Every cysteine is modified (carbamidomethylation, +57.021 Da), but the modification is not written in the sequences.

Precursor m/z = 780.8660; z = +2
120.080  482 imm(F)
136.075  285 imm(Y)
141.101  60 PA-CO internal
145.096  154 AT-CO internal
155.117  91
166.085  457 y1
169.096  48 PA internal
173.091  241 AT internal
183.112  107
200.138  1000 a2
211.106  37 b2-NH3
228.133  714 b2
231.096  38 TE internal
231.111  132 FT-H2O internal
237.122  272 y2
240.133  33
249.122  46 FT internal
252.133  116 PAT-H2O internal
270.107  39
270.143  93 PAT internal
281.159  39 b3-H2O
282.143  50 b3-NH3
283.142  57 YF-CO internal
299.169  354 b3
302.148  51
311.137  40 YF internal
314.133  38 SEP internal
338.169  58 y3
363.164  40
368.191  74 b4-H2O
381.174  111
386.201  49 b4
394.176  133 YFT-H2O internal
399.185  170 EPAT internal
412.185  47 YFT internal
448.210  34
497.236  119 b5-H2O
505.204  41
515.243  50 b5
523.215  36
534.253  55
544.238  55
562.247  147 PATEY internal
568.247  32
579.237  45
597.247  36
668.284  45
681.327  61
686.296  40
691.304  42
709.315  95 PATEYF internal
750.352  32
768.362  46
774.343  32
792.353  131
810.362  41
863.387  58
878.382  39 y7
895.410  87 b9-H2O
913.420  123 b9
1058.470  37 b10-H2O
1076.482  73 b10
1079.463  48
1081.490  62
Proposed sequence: NIASEPATEYFTAF
Estimated probability: 0.99
Formula: C72H101N15O24
Calculated mass: 1559.7144 Da
Backbone bonds with an ion: 10 of 13
Measured neutral mass: 1559.717 Da
Specificity: one end was not made by the enzyme
Order not shown by the fragments: N1-I2, P6-A7, T8-E9

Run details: The sample under study is from Saccharomyces cerevisiae. The sample: strain: BY4742 derivative; material: purified oligosaccharyltransferase complex; genotype: OST3 complex only (ost6 deletion, OST3 overexpression, OST4-1D4 tag); extract: tryptic peptides, EndoH deglycosylated. Proteolysis was carried out with trypsin. Precursors were fragmented using HCD; instrument: Q Exactive.